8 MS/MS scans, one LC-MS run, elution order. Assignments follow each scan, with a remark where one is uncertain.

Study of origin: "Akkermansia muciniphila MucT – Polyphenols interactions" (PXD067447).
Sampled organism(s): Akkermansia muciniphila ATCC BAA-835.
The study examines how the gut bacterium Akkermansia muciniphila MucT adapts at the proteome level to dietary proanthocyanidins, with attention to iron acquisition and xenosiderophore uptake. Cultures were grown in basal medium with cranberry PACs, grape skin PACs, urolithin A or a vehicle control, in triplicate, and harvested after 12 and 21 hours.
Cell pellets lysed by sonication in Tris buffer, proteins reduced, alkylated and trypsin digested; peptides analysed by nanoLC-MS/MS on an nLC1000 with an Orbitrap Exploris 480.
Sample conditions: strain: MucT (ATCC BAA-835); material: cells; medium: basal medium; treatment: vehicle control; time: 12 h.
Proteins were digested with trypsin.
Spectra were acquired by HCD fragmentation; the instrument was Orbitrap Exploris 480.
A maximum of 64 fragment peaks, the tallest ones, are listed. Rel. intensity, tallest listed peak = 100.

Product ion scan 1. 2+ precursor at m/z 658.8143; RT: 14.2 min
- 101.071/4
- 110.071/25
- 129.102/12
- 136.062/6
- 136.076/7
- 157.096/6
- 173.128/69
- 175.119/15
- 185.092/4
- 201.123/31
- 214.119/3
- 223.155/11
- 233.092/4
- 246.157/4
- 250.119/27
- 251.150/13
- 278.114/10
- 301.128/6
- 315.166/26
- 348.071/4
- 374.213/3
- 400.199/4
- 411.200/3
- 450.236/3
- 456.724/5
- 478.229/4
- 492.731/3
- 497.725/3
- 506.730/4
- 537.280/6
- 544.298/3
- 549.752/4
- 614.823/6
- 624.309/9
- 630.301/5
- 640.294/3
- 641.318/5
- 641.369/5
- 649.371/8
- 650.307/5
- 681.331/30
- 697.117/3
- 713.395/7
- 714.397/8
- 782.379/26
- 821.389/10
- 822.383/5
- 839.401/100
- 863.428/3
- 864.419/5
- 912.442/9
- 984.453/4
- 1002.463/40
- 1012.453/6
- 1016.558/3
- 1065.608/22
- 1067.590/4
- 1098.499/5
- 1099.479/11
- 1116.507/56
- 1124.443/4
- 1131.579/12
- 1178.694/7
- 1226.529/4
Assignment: TVNYGTGSYQAR 0.99
Annotation:
- 101.071: immonium Q
- 136.076: immonium Y
- 173.128: a2
- 175.119: y1
- 201.123: b2
- 214.119: internal-VN
- 246.157: y2
- 250.119: internal-NY-CO
- 278.114: internal-NY
- 315.166: b3
- 374.213: y3
- 411.200: y8-H2O^2
- 450.236: a4
- 478.229: b4
- 492.731: y9-H2O^2
- 537.280: y4
- 549.752: y10-H2O^2
- 624.309: y5
- 650.307: precursor-NH3^2
- 681.331: y6
- 782.379: y7
- 821.389: y8-H2O
- 839.401: y8
- 984.453: y9-H2O
- 1002.463: y9
- 1098.499: y10-H2O
- 1099.479: y10-NH3
- 1116.507: y10

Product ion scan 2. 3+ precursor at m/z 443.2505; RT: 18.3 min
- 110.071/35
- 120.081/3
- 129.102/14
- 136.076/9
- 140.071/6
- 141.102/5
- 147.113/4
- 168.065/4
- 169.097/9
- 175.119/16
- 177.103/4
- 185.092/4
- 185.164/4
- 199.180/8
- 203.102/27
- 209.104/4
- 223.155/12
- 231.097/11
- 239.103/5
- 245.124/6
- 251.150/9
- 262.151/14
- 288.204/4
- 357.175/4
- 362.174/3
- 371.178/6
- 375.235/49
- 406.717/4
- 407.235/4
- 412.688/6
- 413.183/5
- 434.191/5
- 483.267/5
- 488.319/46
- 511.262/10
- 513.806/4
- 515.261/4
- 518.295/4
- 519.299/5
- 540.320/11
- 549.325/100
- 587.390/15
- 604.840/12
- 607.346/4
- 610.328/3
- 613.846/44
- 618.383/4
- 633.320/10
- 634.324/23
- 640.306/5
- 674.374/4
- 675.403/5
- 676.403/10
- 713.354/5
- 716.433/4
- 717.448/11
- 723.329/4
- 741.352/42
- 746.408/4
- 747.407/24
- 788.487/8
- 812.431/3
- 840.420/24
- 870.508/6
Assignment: TEARGPEVILSR 0.99
Annotation:
- 175.119: y1
- 203.102: a2
- 231.097: b2
- 245.124: y2-NH3
- 262.151: y2
- 362.174: b7-H2O^2
- 371.178: b7^2
- 375.235: y3
- 488.319: y4
- 513.806: y9^2
- 515.261: b5
- 540.320: y10-H2O^2
- 549.325: y10^2
- 587.390: y5
- 604.840: y11-H2O^2
- 613.846: y11^2
- 713.354: a7
- 716.433: y6
- 741.352: b7
- 812.431: a8
- 840.420: b8
- 870.508: y8

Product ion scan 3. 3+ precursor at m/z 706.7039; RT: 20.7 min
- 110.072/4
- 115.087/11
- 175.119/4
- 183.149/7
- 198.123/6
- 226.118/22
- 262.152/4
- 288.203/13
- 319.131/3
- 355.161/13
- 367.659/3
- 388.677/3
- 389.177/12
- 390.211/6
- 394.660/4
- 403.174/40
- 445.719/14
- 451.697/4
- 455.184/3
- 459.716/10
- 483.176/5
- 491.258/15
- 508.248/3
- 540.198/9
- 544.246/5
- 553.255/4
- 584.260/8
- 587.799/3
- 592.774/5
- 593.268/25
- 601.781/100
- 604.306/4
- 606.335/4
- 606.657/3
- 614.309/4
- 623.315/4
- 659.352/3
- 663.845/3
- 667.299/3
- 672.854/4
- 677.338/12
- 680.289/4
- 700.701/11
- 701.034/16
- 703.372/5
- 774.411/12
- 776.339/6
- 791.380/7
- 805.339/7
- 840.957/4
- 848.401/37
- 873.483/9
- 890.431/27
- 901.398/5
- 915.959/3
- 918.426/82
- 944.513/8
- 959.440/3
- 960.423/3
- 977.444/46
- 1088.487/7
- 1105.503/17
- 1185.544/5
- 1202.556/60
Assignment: ETAHEVIKEHAVAVSNDLR 0.90
Annotation:
- 110.072: immonium H
- 175.119: y1
- 288.203: y2
- 587.799: b10^2
- 604.306: y5
- 614.309: b11-H2O^2
- 623.315: b11^2
- 663.845: b12-H2O^2
- 667.299: b6
- 672.854: b12^2
- 700.701: precursor-H2O^3
- 701.034: precursor-NH3^3
- 703.372: y6
- 774.411: y7
- 873.483: y8
- 915.959: b17^2
- 944.513: y9

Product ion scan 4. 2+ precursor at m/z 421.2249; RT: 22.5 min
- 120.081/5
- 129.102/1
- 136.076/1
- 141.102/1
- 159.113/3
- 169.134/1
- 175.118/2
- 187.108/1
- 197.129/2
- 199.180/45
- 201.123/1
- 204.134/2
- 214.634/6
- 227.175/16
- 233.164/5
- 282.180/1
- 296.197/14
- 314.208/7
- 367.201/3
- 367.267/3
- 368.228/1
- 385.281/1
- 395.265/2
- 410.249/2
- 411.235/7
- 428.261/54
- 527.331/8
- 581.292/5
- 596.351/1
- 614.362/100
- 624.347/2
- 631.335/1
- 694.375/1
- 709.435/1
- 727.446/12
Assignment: FIDVYGK 0.90
Annotation:
- 120.081: immonium F
- 129.102: y1-H2O
- 136.076: immonium Y
- 187.108: y2-NH3
- 204.134: y2
- 233.164: a2
- 367.201: y3
- 581.292: y5
- 694.375: y6
Looks chimeric with: LLSVPVGR, charge 2, m/z 420.77; its peaks: y1 175.118, b2 227.175, b3 314.208, y4 428.261, y5 527.331, y6 614.362, y7 727.446

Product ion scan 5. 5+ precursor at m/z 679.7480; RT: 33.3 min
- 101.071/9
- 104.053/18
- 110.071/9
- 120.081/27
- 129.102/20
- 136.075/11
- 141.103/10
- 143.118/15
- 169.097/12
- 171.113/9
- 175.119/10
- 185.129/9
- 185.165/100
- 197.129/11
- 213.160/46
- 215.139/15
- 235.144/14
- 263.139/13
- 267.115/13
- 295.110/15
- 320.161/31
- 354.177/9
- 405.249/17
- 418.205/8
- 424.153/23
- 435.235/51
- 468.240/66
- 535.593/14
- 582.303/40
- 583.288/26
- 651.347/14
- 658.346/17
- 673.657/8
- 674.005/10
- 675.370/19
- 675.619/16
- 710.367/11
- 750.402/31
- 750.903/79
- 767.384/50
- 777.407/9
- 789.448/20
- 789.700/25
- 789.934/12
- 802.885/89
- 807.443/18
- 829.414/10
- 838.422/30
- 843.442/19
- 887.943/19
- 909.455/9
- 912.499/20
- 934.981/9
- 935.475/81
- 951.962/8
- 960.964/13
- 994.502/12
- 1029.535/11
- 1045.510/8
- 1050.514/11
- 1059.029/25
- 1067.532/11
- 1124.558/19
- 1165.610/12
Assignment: LVEGITLHPIYNKWDEHSPVMPAGQFPYR 0.50; LVEGITLHPIYNKWDEHAPVM[Oxidation]PAGQFPYR 0.40
Annotation, assuming the first:
- 101.071: immonium Q
- 104.053: immonium M
- 110.071: immonium H
- 120.081: immonium F
- 136.075: immonium Y
- 141.103: internal-PA-CO
- 143.118: internal-GI-CO
- 169.097: internal-PA
- 171.113: internal-GI
- 175.119: y1
- 185.165: a2
- 197.129: internal-PV
- 213.160: b2
- 215.139: internal-IT
- 354.177: internal-PAGQ
- 418.205: y3-NH3
- 435.235: y3
- 468.240: y8^2
- 582.303: y4
- 710.367: y5
- 767.384: y6
- 838.422: y7
- 935.475: y8

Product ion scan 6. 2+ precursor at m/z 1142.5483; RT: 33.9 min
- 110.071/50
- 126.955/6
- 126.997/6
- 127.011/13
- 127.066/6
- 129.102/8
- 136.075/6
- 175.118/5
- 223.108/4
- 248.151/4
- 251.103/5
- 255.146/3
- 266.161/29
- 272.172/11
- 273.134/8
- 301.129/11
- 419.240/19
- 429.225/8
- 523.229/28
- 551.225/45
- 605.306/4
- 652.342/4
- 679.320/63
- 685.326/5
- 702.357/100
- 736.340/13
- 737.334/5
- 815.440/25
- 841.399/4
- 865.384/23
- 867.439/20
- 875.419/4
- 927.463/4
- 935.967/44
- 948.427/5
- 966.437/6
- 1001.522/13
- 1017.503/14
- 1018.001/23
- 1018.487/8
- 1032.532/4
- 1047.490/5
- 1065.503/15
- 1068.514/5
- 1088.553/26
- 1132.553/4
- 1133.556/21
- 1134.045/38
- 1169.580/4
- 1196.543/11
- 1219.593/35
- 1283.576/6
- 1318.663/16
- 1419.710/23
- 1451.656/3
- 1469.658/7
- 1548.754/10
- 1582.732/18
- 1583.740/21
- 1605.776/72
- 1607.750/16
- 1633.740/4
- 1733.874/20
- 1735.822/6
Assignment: SYYHKGETVMSWLPGEFPR 0.99
Annotation:
- 110.071: immonium H
- 136.075: immonium Y
- 175.118: y1
- 223.108: a2
- 251.103: b2
- 255.146: y2-NH3
- 266.161: internal-HK
- 272.172: y2
- 273.134: internal-YH-CO
- 301.129: internal-YH
- 419.240: y3
- 429.225: internal-YHK
- 523.229: a4
- 551.225: b4
- 605.306: y5
- 679.320: b5
- 685.326: y6-NH3
- 702.357: y6
- 736.340: b6
- 815.440: y7
- 865.384: b7
- 867.439: y15^2
- 927.463: y16-NH3^2
- 935.967: y16^2
- 948.427: b8-H2O
- 966.437: b8
- 1001.522: y8
- 1017.503: y17^2
- 1018.001: y17^2 13C
- 1047.490: b9-H2O
- 1065.503: b9
- 1088.553: y9
- 1134.045: precursor-NH3^2
- 1196.543: b10
- 1219.593: y10
- 1283.576: b11
- 1318.663: y11
- 1419.710: y12
- 1469.658: b12
- 1548.754: y13
- 1582.732: b13
- 1583.740: b13 13C
- 1605.776: y14
- 1733.874: y15

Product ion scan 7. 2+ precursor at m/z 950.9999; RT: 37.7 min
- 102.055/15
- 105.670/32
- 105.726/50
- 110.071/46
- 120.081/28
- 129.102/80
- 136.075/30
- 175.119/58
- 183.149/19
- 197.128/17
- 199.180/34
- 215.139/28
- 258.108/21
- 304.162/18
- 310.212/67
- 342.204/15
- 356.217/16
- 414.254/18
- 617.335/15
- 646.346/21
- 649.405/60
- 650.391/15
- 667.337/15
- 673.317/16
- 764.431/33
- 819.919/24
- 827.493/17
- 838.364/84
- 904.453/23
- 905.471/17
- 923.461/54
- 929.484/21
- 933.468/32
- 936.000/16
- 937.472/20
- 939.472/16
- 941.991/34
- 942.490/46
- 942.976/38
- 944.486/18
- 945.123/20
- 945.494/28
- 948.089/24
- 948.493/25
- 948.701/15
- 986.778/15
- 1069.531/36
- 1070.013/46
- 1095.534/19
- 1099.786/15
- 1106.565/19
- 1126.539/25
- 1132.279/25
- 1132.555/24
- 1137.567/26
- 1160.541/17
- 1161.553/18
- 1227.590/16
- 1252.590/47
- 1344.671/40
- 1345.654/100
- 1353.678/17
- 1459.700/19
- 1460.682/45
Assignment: SGTFRFVGLGDDYLVVR 0.90
Annotation:
- 120.081: immonium F
- 136.075: immonium Y
- 175.119: y1
- 649.405: y5
- 764.431: y6
- 941.991: precursor-H2O^2
- 942.490: precursor-NH3^2
- 948.493: b9-NH3
- 1106.565: y10
- 1137.567: b11
- 1252.590: b12

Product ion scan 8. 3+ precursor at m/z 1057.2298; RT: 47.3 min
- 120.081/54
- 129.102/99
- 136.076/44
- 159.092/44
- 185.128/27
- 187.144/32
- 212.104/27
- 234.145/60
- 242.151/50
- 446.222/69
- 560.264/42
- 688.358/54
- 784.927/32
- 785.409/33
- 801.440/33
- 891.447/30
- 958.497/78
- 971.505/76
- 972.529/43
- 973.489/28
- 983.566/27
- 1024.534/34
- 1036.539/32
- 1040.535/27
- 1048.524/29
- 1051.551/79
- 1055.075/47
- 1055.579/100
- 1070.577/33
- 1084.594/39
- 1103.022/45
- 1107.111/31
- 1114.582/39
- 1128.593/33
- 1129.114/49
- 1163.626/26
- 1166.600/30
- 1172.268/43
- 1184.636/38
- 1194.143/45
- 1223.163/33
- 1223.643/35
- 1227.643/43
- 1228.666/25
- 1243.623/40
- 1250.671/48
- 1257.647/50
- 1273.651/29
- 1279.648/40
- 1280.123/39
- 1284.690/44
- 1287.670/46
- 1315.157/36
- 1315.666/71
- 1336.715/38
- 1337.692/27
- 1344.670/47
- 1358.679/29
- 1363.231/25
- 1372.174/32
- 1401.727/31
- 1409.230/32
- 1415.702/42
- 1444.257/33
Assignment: VCGETLNQIKWLTVILDEGQQIKNPDSK 0.90
Annotation:
- 129.102: y1-H2O
- 159.092: immonium W
- 234.145: y2
- 446.222: y4
- 560.264: y5
- 688.358: y6
- 801.440: y7
- 1040.535: y9-NH3
- 1048.524: b19-NH3^2
- 1051.551: precursor-NH3^3
- 1114.582: y10
- 1243.623: y11